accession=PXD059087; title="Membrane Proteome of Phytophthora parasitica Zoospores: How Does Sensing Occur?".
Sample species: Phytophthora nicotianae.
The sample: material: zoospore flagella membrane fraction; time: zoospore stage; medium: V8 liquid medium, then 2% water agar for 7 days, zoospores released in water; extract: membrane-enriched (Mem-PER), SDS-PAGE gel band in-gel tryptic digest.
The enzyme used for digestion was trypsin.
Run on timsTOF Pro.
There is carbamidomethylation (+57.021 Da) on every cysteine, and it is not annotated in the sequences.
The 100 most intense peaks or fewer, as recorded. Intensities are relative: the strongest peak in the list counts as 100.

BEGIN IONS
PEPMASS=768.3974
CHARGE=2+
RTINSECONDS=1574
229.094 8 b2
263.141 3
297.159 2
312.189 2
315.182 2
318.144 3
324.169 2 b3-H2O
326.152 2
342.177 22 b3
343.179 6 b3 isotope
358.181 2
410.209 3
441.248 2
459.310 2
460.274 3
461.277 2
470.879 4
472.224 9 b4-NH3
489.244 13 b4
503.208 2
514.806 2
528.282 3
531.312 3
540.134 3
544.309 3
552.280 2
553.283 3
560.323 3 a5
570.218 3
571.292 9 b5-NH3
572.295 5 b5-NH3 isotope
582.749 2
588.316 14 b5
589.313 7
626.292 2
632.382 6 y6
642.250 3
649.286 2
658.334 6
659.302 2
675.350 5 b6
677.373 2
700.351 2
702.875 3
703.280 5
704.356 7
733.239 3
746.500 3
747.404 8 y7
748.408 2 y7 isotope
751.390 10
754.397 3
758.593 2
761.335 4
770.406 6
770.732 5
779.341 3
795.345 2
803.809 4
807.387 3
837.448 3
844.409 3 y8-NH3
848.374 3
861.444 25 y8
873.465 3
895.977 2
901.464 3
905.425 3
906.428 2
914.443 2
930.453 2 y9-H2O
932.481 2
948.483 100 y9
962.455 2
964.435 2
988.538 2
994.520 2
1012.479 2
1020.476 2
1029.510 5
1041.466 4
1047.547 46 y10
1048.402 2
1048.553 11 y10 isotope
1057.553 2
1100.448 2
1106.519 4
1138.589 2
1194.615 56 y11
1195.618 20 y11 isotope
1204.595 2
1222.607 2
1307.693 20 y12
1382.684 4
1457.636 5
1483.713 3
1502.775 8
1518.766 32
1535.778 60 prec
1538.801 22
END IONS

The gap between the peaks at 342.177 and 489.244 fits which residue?
A gap of 147.067 fits phenylalanine (F), residue mass 147.068.

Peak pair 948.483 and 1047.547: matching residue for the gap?
The residue mass of valine (V) is 99.068, which matches the gap of 99.064.

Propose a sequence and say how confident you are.
NNIFVSNDTATALR [very high, 99%]

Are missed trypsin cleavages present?
There are none.

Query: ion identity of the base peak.
Identity of m/z 948.483: y9 - the last 9 residues (SNDTATALR), charge 1+.

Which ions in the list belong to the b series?
b2, b3, b4, b5 and b6.

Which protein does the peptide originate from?
Protein XRP2 (L914_00690, W2P5V4), residues 357 to 370 (shared; other genes: 2).